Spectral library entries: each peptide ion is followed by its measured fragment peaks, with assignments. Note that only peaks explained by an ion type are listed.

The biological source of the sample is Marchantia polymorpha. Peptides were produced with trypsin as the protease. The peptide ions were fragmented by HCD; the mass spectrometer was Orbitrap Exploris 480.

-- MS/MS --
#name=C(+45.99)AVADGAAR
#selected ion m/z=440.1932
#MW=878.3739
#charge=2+
Ion m/z,Rel. Int.,label
560.278,100,y6
374.214,60,y4
221.041,60,b2
193.046,53,a2
659.346,47,y7
489.241,44,y5
143.118,15,int. AV-28
175.119,13,y1
171.113,11,int. AV
122.009,10,a1
320.109,9,b3
730.383,7,y8
229.129,6,y2-17
244.093,5,int. ADG
158.092,4,y1-17
315.129,3,int. ADGA
543.252,3,y6-17
357.187,3,y4-17
472.215,2,y5-17
246.156,2,y2
542.267,2,y6-18
317.192,2,y3
286.139,2,int. VAD
300.167,2,y3-17
157.108,1,y1-18
471.230,1,y5-18
187.071,1,int. AD
Est. probability: 99%

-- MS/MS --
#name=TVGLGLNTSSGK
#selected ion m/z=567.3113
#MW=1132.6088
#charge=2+
Ion m/z,Rel. Int.,label
173.128,100,a2
933.498,46,y10
763.393,30,y8
201.123,23,b2
258.144,19,b3
129.102,11,y1-18
593.288,11,y6
143.118,10,int. GL-28
479.245,8,y5
876.473,7,y9
147.113,7,y1
378.197,6,y4
291.166,5,y3
706.371,4,y7
171.112,4,int. GL
228.133,4,int. LN
130.086,4,y1-17
204.134,3,y2
915.492,3,y10-18
576.264,2,y6-17
Est. probability: 99%

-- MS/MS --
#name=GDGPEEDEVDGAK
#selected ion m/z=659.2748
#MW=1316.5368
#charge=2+
Ion m/z,Rel. Int.,label
862.377,100,y8
733.335,98,y7
991.420,78,y9
275.171,74,y3
544.739,65,y10^2
390.197,51,y4
155.081,46,int. GP
127.086,44,int. GP-28
973.408,37,y9-18
618.309,32,y6
147.113,30,y1
129.102,30,y1-18
227.102,29,int. PE
535.734,27,y10-18^2
173.055,26,b2
844.366,24,y8-18
489.266,24,y5
284.124,21,int. GPE
1088.474,17,y10
130.086,16,y1-17
199.107,15,int. PE-28
650.270,14,p-18^2
356.145,13,int. PEE
218.149,12,y2
573.249,11,y11^2
145.061,10,a2
1145.496,10,y11
438.162,10,b5-18
230.077,9,b3
245.077,9,int. ED
471.172,7,int. PEED
564.246,7,y11-18^2
413.166,6,int. GPEE
327.130,6,b4
309.118,6,b4-18
600.298,5,y6-18
682.234,5,b7-18
715.324,4,y7-18
201.123,4,y2-17
Est. probability: 99%

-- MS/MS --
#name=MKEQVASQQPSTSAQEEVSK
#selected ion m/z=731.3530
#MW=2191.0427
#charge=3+
Ion m/z,Rel. Int.,label
1162.557,100,y11
129.102,38,y1-18
877.424,36,y8
978.472,34,y9
1065.503,31,y10
581.781,27,y11^2
790.393,22,y7
902.439,22,b8
234.144,22,y2
687.348,22,b6
216.098,21,int. SQ
1030.494,19,b9
616.310,18,b5
719.355,16,y6
591.296,14,y5
260.142,12,b2
774.382,12,b7
462.254,12,y4
240.098,11,int. EQ-18
1144.542,11,y11-18
258.108,11,int. EQ
185.092,10,int. PS
333.213,10,y3
344.155,9,int. SQQ
1273.583,8,y12-17
637.308,8,y12-18^2 iso1
636.808,8,y12-18^2
147.113,8,y1
339.166,8,int. EQV-18
157.097,8,int. PS-28
702.324,8,y6-17
756.374,7,b7-18
517.245,7,b4
357.177,7,int. EQV
257.124,7,int. QQ
442.716,6,b8-18^2
167.081,6,int. PS-18
884.429,6,b8-18
389.185,6,b3
1013.473,6,b9-17
670.325,5,b6-17
428.214,5,int. EQVA
287.135,5,int. ASQ
701.321,5,y13-17^2
387.150,5,int. QEE
885.420,5,b8-17
599.283,4,b5-17
Est. probability: 99%